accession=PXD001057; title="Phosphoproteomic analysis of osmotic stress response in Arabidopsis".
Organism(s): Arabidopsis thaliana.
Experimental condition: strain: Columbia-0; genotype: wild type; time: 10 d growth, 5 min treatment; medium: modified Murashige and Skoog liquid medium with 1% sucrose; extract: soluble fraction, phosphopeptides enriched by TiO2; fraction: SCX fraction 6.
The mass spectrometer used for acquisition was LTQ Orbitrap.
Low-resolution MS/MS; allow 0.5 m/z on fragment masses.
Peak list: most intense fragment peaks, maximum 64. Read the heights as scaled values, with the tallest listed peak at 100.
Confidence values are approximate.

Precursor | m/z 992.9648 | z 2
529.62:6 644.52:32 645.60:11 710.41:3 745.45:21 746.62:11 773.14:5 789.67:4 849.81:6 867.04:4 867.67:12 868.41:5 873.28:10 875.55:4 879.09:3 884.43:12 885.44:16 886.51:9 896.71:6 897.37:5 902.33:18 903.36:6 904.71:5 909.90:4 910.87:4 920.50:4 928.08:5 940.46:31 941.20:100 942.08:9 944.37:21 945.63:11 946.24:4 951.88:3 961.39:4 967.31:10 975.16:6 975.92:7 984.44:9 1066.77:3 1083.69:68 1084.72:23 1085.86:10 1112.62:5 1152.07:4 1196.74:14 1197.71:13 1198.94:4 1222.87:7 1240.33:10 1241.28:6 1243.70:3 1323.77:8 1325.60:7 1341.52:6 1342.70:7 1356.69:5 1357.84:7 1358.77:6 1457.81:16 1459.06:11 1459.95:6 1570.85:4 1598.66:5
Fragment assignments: y9 = 1083.69, y5 = 644.52, y9 13C = 1084.72, y6 = 745.45, b8 = 902.33, b8-NH3 = 885.44, y12 = 1457.81, y10 = 1196.74, y10 13C = 1197.71, b8-H2O = 884.43, y6 13C = 746.62, y5 13C = 645.60, y7 = 873.28, b8-NH3 13C = 886.51, b12-H2O = 1323.77, b8 13C = 903.36, y11 = 1356.69, b10 = 1112.62, b14 = 1598.66
Top candidate: NN(deam)GQITC(cam)LPLQTPC(cam)PDR (0.65); or N(deam)NGQITC(cam)LPLQTPC(cam)PDR (0.30); or NNGQ(deam)ITC(cam)LPLQTPC(cam)PDR (0.05)
From protein: GDSL esterase/lipase At1g33811 (At1g33811, Q8L5Z1)
Protein's organism: Arabidopsis thaliana